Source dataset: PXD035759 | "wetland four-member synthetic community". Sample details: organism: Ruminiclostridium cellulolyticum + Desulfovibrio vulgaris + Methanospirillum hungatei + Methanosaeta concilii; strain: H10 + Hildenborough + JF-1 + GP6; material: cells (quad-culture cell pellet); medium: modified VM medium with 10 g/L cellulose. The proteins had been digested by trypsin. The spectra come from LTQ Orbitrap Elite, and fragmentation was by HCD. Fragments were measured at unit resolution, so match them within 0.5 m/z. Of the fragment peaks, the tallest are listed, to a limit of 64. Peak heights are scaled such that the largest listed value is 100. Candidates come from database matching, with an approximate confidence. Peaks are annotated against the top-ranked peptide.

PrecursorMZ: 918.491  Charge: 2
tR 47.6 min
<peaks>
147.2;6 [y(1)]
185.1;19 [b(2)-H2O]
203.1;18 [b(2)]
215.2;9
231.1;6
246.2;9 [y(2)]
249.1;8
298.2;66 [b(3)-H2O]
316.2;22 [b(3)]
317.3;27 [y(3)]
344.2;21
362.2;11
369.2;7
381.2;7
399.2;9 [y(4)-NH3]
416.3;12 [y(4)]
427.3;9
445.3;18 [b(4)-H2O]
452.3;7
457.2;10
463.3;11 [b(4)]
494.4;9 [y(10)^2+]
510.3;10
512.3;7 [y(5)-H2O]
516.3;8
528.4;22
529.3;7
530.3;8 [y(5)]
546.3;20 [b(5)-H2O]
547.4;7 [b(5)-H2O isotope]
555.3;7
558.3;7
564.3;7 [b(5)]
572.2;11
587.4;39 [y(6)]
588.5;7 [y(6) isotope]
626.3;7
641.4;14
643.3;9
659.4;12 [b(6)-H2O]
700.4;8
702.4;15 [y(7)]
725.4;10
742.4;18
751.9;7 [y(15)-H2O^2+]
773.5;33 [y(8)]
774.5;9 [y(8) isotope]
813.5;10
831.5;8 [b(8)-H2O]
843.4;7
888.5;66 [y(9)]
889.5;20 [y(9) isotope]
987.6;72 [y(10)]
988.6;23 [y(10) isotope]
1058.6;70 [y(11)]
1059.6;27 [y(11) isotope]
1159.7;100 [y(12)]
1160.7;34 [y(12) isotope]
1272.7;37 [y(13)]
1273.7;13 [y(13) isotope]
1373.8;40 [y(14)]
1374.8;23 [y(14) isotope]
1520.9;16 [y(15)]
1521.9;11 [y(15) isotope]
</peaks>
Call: TTIFTLTAVDADGNVAVK
Estimated probability: 99%
Mods: none
Calculated monoisotopic mass: 1834.9676 Da
Share of listed intensity explained: 79%
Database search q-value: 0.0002
Protein: HYR domain-containing protein (Ccel_3197, B8I0G1)
Residues: 412-429
Protein's organism: Ruminiclostridium cellulolyticum
Residues the ladder does not order: none